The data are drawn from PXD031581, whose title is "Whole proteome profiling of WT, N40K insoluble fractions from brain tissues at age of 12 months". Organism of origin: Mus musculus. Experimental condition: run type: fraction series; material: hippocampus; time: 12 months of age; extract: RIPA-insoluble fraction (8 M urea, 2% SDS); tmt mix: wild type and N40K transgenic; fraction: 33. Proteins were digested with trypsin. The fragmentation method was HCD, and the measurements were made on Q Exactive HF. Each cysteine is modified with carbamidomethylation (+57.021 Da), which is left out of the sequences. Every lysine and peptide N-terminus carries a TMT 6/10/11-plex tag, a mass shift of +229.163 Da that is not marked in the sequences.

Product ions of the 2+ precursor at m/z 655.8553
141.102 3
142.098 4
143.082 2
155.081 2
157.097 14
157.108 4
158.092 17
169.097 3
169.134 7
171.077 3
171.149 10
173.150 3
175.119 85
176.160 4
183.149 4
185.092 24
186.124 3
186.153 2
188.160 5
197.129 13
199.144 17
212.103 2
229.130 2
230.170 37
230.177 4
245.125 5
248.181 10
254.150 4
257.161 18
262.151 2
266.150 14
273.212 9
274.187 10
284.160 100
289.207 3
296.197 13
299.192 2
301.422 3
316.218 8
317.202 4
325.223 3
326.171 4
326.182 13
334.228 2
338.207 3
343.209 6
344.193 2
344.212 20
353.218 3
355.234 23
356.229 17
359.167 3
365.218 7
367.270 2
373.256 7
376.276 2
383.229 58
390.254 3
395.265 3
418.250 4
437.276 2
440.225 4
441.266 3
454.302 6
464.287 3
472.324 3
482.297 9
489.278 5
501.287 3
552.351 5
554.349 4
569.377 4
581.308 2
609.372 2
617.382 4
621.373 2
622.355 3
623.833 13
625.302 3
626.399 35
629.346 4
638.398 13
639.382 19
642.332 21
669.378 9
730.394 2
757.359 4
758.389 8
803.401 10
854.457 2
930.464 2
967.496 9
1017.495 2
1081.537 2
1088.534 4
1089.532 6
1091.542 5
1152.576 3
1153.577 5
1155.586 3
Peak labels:
y1-H2O	157.11
y1-NH3	158.09
y1	175.12
y2-NH3	229.13
cleaved tag	230.17
a1	316.22
int PID	326.17
y3-NH3	326.18
y3	343.21
b1	344.21
y4-NH3	440.23
b2	441.27
b3	554.35
y6-NH3	625.30
y6	642.33
b4	669.38
y7	757.36
b6	854.46
y9	967.50
Putative peptide: NPIDQGNPAR
Conf.: secure, 99%
Next best: -
PTMs: only the fixed ones
Error: +1.4 ppm
Protein's organism: Mus musculus
Precursor neutral mass: 1309.696 Da
Order taken from the database: Q5-G6, P8-A9